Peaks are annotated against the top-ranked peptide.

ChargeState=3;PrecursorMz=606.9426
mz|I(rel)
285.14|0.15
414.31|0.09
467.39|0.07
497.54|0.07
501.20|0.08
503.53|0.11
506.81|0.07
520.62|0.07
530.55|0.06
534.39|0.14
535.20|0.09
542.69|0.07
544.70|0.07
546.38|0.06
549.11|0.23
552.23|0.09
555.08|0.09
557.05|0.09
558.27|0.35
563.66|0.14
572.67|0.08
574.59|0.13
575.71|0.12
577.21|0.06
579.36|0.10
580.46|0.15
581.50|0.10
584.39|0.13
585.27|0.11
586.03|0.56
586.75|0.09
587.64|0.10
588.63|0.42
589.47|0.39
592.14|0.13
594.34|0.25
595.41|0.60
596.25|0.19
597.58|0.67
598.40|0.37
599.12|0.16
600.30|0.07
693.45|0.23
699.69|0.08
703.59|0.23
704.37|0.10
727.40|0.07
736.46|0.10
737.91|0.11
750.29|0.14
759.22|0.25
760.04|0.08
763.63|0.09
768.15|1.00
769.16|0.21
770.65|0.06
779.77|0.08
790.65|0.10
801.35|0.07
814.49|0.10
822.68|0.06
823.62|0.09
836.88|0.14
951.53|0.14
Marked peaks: 768.15 is y(13)++; 558.27 is y(14)+++ or b(14)+++; 703.59 is y(12)++; 285.14 is b(2)+; 836.88 is b(14)++ or y(14)++; 584.39 is b(5)+; 814.49 is b(7)+; 763.63 is b(13)++; 546.38 is y(4)+
Likeliest peptide: FHEGLTESQMIDHM(+15.99)K
Posterior probability: 55%
Other candidates: FHEGLTESQM(+15.99)IDHMK (prob. 40%)

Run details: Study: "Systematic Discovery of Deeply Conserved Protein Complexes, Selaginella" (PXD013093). The biological material was derived from Selaginella moellendorffii. Recorded for this sample: run type: fraction series; material: green tissue; extract: native protein extract, size exclusion chromatography; fraction: SEC fraction 06. Peptides were generated by digestion with trypsin. What were the spectra measured on? Orbitrap Fusion Lumos. The fragment scans are low resolution (about ±0.5 m/z).